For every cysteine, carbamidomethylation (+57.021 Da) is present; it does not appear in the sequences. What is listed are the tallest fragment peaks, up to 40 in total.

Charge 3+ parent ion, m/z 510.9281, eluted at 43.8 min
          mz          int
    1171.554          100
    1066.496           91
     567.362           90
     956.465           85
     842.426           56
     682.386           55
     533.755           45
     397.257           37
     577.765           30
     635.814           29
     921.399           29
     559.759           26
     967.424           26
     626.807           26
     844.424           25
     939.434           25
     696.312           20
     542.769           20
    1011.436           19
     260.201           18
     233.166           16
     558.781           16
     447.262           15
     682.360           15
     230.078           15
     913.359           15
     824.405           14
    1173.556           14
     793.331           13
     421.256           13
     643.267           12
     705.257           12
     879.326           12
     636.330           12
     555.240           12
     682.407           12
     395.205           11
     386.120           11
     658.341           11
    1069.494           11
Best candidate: FLVSQNCDGLHLK (secure, 99%)
Mods: only the fixed ones
Theoretical neutral mass: 1529.7660 Da
Error: -2.3 ppm
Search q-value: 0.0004
Stretches of unproven order: F1-L2, G9-L10, L12-K13
Marked peaks: a_2 233.166, y_2 260.201, y_3 397.257, GLHL internal 421.256, b_4 447.262, y_9-18^2 533.755, y_9^2 542.769, y_5 567.362, y_10-17^2 577.765, y_11-18^2 626.807, y_11^2 635.814, y_6 682.386, y_7-18 824.405, y_7 842.426, y_8-17 939.434, y_8 956.465, y_9-18 1066.496, y_10 1171.554

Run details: Material from Adineta vaga was analysed. Recorded for this sample: material: whole animal soluble protein extract. Proteins were cut into peptides with trypsin. Which instrument? timsTOF Pro.